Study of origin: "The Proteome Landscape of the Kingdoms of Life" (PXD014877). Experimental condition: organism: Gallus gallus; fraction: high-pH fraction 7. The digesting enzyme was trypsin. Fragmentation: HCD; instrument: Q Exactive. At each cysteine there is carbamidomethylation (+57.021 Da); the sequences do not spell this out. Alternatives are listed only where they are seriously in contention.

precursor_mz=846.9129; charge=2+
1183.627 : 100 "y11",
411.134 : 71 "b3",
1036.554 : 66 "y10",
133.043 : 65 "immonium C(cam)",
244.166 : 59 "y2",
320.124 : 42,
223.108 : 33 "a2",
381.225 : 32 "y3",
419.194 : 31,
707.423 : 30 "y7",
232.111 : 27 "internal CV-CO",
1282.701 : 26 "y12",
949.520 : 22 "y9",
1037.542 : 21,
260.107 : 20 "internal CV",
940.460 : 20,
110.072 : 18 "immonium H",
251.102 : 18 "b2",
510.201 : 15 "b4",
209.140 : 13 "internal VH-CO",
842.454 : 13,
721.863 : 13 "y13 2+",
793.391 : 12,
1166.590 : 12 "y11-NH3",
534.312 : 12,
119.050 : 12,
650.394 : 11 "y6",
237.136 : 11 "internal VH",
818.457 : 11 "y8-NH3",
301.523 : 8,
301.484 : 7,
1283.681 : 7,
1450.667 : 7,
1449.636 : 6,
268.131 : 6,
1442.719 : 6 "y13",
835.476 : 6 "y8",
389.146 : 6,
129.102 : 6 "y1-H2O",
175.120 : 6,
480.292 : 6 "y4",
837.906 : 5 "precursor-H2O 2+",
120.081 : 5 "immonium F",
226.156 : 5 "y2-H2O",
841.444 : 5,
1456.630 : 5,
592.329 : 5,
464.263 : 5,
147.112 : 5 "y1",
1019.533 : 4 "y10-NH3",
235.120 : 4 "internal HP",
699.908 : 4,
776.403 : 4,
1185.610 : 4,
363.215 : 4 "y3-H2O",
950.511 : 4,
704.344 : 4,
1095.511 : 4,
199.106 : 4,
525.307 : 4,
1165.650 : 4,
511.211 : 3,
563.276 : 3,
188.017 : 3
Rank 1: SYCVFSNQGGIVHPK
Match probability: 75%
Other candidates: SYCVFSNQGGLVHPK (25%)
Precursor neutral mass: 1691.811 Da